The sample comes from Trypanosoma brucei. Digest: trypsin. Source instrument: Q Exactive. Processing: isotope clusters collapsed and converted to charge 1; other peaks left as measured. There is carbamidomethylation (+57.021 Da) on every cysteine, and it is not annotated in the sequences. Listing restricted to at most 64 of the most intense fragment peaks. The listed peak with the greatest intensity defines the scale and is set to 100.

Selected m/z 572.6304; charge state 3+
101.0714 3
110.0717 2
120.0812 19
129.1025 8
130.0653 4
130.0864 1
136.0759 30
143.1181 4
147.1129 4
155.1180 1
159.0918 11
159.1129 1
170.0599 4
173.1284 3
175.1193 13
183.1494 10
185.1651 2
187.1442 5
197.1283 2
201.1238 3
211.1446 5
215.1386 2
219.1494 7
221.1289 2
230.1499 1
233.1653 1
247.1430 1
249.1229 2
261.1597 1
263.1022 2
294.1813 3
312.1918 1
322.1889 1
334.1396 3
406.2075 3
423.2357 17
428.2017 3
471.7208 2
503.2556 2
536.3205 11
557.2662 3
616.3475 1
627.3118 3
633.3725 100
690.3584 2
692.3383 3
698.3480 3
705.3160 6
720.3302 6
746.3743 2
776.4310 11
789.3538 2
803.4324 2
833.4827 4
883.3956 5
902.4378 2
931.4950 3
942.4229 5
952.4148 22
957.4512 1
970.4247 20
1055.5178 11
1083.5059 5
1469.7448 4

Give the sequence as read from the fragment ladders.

For precursor m/z 572.6304 and charge 3+: neutral mass 1714.869 Da.

y series, read from the C-terminus, starting from water plus a proton (19.018):
y1 175.1193: +156.1015 = R
y2 322.1889: +147.0696 = F
y3 423.2357: +101.0468 = T
y4 536.3205: +113.0848 = L/I
y5 633.3725: +97.0520 = P
y7 833.4827: +200.1102 = a gap that could be L/I + S, or T + V
Mass difference, last y ion to MH+: 882.39 = a stretch that the mass alone does not identify

b series, N-terminal residue first, counted from a proton (1.007):
b? 557.2662: +556.2589 = a stretch that the mass alone does not identify
b? 720.3302: +163.0640 = Y
b? 883.3956: +163.0654 = Y
b? 970.4247: +87.0291 = S
b? 1083.5059: +113.0812 = L/I

Partial sequence: (556.2589 Da)YYSLPLTFR. Read L as L or I.

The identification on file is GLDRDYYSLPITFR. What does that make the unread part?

556.2589 Da is GLDRD, whose residues add up to 556.261.
Calculated mass 1714.868 Da; observed 1714.869 Da.

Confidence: 99%
Assigned peaks: [(120.0812, "imm. F"), (136.0759, "imm. Y"), (143.1181, "a2"), (173.1284, "internal-SL-CO"), (175.1193, "y1"), (183.1494, "internal-LP-CO"), (187.1442, "internal-IT-CO"), (197.1283, "internal-IT-H2O"), (201.1238, "internal-SL"), (211.1446, "internal-LP"), (215.1386, "internal-IT"), (221.1289, "internal-TF-CO"), (249.1229, "internal-TF"), (294.1813, "internal-PIT-H2O"), (312.1918, "internal-PIT"), (322.1889, "y2"), (406.2075, "y3-NH3"), (423.2357, "y3"), (536.3205, "y4"), (557.2662, "b5"), (616.3475, "y5-NH3"), (633.3725, "y5"), (692.3383, "a6"), (720.3302, "b6"), (833.4827, "y7"), (883.3956, "b7"), (952.4148, "b8-H2O"), (970.4247, "b8"), (1055.5178, "a9"), (1083.5059, "b9")]